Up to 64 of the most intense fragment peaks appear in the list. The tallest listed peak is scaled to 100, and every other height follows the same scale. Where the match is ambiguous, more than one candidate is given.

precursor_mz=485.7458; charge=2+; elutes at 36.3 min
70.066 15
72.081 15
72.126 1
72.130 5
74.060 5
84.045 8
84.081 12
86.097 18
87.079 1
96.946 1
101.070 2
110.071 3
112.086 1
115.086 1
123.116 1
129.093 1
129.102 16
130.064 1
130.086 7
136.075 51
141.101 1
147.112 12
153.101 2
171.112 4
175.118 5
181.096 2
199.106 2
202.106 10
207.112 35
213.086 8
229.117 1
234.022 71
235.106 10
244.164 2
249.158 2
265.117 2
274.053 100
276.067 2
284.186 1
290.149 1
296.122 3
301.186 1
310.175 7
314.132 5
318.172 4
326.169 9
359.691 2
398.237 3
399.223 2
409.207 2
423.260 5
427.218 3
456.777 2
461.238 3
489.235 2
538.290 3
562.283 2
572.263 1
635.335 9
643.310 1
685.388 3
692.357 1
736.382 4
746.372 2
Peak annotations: y1 147.112 | y2 310.175 | y3 423.260 | y4 538.290 | y5 635.335 | y5(2+) 318.172 | y6 736.382 | b2 235.106 | y1-H2O 129.102 | y1-NH3 130.086 | y6-H2O(2+) 359.691 | b6-H2O 643.310 | a2 207.112 | int(TPD-H2O) 296.122 | int(TPD) 314.132 | int(PDL) 326.169 | int(TPDL) 427.218 | int(PDLY) 489.235 | immonium P 70.066 | immonium T 74.060 | immonium K-NH3 84.081 | immonium L/I 86.097 | immonium Y 136.075
What it could be:
  AYTPDLYK: 99%
Mods: none
Calculated monoisotopic mass: 969.4807 Da
Share of listed intensity explained: 46%
Bonds covered: 6 of 7
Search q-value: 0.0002
Measured neutral mass: 969.477 Da
Order not shown by the fragments: A1-Y2

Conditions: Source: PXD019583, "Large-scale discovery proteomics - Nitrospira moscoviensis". Sample origin: Nitrospira moscoviensis. Sample conditions: run type: fraction series; strain: M-1; genome: NZ_CP011801.1; material: cells; medium: NOB mineral salts medium with nitrite; setting: membrane bioreactor, steady state; extract: soluble protein fraction, high pH reversed-phase fractionated; fraction: high pH fraction 3. Protease used: trypsin. Instrument used: Q Exactive.